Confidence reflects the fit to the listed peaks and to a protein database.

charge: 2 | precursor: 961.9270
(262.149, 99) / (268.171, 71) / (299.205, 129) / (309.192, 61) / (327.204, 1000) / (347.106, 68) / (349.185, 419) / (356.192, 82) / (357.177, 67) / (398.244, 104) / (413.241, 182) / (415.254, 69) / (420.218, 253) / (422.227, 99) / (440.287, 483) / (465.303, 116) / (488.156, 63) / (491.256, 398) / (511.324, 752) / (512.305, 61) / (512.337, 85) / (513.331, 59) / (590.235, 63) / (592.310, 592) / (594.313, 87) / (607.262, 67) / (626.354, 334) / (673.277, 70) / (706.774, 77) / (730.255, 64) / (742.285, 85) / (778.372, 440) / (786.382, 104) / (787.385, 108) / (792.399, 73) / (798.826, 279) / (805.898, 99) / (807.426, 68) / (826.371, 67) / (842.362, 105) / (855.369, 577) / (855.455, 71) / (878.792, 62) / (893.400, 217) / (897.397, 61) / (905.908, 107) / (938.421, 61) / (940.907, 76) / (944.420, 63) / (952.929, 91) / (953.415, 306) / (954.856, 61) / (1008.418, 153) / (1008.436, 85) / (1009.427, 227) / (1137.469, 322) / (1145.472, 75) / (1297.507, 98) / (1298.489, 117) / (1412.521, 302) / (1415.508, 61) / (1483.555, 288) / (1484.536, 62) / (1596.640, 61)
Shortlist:
1) NVILADC(cam)EDDGETAASSR: secure
Modifications: carbamidomethylation on C7
Theoretical neutral mass: 1921.8323 Da
Precursor error: +3.7 ppm
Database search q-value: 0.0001
Order not fixed by the main ion series: N1-V2, G11-E12, S17-R18
Fragment annotation:
(262.149, 99) y(2) / (268.171, 71) unassigned / (299.205, 129) a(3) / (309.192, 61) b(3)-H2O / (327.204, 1000) b(3) / (347.106, 68) unassigned / (349.185, 419) y(3) / (356.192, 82) unassigned / (357.177, 67) unassigned / (398.244, 104) unassigned / (413.241, 182) internal ILAD / (415.254, 69) unassigned / (420.218, 253) y(4) / (422.227, 99) unassigned / (440.287, 483) b(4) / (465.303, 116) unassigned / (488.156, 63) unassigned / (491.256, 398) y(5) / (511.324, 752) b(5) / (512.305, 61) unassigned / (512.337, 85) unassigned / (513.331, 59) unassigned / (590.235, 63) unassigned / (592.310, 592) y(6) / (594.313, 87) unassigned / (607.262, 67) unassigned / (626.354, 334) b(6) / (673.277, 70) unassigned / (706.774, 77) y(13)^2+ / (730.255, 64) unassigned / (742.285, 85) y(14)^2+ / (778.372, 440) y(8) / (786.382, 104) b(7) / (787.385, 108) unassigned / (792.399, 73) unassigned / (798.826, 279) y(15)^2+ / (805.898, 99) unassigned / (807.426, 68) unassigned / (826.371, 67) unassigned / (842.362, 105) unassigned / (855.369, 577) y(16)^2+ / (855.455, 71) unassigned / (878.792, 62) unassigned / (893.400, 217) y(9) / (897.397, 61) b(8)-H2O / (905.908, 107) unassigned / (938.421, 61) unassigned / (940.907, 76) unassigned / (944.420, 63) unassigned / (952.929, 91) precursor-H2O^2+ / (953.415, 306) precursor-NH3^2+ / (954.856, 61) unassigned / (1008.418, 153) y(10) / (1008.436, 85) unassigned / (1009.427, 227) unassigned / (1137.469, 322) y(11) / (1145.472, 75) b(10) / (1297.507, 98) y(12) / (1298.489, 117) unassigned / (1412.521, 302) y(13) / (1415.508, 61) unassigned / (1483.555, 288) y(14) / (1484.536, 62) unassigned / (1596.640, 61) y(15)

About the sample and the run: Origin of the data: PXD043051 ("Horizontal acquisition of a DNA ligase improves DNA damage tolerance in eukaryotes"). This sample is of Adineta vaga origin. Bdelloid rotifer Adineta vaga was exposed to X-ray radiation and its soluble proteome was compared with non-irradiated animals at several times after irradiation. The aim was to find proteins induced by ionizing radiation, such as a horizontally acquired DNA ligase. The sample: material: whole animal soluble protein extract. Proteins were subjected to digestion with trypsin. Recorded on timsTOF Pro.